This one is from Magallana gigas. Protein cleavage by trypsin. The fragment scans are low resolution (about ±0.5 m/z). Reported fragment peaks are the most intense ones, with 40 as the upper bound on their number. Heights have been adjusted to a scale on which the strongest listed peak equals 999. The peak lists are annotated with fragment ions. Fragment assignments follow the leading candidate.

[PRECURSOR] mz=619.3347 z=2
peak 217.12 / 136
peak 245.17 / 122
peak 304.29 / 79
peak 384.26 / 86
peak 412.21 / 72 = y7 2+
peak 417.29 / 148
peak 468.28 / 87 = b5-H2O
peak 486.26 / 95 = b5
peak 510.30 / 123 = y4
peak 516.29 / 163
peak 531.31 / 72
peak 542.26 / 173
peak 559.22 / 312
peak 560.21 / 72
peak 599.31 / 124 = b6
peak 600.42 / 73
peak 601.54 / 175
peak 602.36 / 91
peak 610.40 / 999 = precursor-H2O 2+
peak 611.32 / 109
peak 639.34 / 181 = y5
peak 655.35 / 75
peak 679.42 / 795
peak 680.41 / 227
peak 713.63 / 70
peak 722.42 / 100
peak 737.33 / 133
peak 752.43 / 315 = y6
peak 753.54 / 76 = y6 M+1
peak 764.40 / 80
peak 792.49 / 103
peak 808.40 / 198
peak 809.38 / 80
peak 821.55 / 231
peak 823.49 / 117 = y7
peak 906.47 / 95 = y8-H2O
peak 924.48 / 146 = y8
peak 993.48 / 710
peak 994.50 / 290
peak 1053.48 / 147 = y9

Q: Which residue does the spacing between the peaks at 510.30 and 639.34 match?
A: Subtraction gives 129.04, which matches the residue mass of glutamate (E) (129.04).

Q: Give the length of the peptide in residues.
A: A total of 11 residues.

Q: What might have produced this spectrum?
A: ALETALEYSLK
Confidence in the match: near certain, 99%

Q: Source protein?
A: TROVE domain-containing protein (A0A8W8KW10), residues 326 to 336 (shared; other genes: 1).

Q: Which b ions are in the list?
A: b5 and b6.